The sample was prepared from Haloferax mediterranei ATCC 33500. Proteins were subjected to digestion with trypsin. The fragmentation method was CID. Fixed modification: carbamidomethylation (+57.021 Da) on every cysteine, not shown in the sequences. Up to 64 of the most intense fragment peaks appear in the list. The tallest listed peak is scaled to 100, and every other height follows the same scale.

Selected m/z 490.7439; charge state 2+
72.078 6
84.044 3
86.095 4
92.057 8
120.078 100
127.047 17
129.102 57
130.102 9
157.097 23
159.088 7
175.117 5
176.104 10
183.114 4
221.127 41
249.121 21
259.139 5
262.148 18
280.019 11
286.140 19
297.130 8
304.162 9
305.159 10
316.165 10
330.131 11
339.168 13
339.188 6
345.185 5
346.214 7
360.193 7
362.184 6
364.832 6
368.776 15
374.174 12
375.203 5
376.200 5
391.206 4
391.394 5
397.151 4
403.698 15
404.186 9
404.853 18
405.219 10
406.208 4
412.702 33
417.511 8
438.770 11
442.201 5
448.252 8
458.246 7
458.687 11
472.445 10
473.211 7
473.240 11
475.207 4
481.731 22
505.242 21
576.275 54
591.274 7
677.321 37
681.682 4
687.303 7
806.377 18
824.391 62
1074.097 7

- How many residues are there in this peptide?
  It has 9 residues.

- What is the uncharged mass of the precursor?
  The calculation (m/z − 1.00728) × 2 returns 979.473 Da.

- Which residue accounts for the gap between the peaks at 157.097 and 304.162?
  The residue matching the gap of 147.065 is phenylalanine (F), residue mass 147.068.

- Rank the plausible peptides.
  #1 GVFTADQSR | 99%

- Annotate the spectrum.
  72.08 immonium V
84.04 immonium Q-NH3
120.08 immonium F
129.10 a2
157.10 b2
175.12 y1
262.15 y2
304.16 b3
339.17 y6^2
403.70 y7-H2O^2
404.19 y7-NH3^2
405.22 b4
412.70 y7^2
458.25 b5-H2O
481.73 prec-H2O^2
505.24 y4
576.28 y5
591.27 b6
677.32 y6
806.38 b8
824.39 y7

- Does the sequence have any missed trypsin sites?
  No.

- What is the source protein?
  Imidazolonepropionase (hutI, I3RB42), residues 225 to 233.

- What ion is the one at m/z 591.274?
  The ion at m/z 591.274 is b6, corresponding to the first 6 residues (GVFTAD), charge 1+.